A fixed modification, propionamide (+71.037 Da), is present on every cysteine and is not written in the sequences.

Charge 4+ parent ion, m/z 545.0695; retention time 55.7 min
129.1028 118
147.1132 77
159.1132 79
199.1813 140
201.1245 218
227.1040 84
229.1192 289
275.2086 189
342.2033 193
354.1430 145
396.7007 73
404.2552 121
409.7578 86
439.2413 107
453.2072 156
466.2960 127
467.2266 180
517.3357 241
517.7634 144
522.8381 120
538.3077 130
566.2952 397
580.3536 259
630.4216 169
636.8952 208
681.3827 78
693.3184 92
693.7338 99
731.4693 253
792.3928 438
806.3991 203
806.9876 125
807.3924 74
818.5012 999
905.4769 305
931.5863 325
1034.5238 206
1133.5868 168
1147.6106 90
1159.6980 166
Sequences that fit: {"VSEHLPEIIDLISTLIEKK": "confident, 99%"}
Mods: none | Theoretical neutral mass: 2176.2355 Da | Precursor mass error: +6.1 ppm | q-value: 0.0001 | Precursor neutral mass: 2176.249 Da | Order not fixed by the main ion series: V1-H4, P6-E7
Fragment annotation:
129.1028	y1-H2O
147.1132	y1
159.1132	a2
201.1245	int(IS)
227.1040	int(PE)
229.1192	int(ID)
275.2086	y2
342.2033	int(IID)
354.1430	int(SEH)
396.7007	b7(2+)
404.2552	y3
409.7578	y7(2+)
453.2072	b4
466.2960	y8(2+)
467.2266	int(SEHL)
517.3357	y4
522.8381	y9(2+)
566.2952	b5
580.3536	y10(2+)
630.4216	y5
636.8952	y11(2+)
681.3827	int(PEIIDL)
731.4693	y6
792.3928	b7
818.5012	y7
905.4769	b8
931.5863	y8
1133.5868	b10
1159.6980	y10

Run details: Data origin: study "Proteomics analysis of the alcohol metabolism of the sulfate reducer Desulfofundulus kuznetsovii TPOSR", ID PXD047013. In terms of species, the sample is from Desulfofundulus sp. TPOSR. Conditions of this sample: strain: TPOSR (DSM 110707); genome: GCF_011393055.1; material: cells; treatment: lactate (20 mM) as electron donor; time: mid-exponential phase. Proteins were proteolysed with trypsin. Instrument: Orbitrap Exploris 480; fragmentation: HCD.